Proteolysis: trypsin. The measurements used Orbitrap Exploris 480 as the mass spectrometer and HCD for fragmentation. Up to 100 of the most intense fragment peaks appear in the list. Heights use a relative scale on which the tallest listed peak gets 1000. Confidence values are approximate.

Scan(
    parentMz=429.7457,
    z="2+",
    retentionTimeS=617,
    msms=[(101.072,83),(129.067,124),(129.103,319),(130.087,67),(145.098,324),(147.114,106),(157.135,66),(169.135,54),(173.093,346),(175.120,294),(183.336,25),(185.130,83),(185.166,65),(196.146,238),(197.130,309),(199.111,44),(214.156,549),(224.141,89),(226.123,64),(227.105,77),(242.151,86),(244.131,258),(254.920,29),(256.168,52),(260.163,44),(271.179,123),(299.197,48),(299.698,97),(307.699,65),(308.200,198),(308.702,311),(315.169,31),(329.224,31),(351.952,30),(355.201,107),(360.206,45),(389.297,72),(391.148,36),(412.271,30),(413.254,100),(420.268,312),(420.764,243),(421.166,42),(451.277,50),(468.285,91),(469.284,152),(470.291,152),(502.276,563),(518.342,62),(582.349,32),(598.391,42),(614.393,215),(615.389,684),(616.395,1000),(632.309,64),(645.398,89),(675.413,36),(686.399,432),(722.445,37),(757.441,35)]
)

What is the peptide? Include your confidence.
{"TAALAAANR": "98%"}

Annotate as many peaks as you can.
a2 = 145.098, b2 = 173.093, y1 = 175.120, b3-H2O = 226.123, b3 = 244.131, internal AAL = 256.168, y3 = 360.206, y5 = 502.276, y7 = 686.399, y8 = 757.441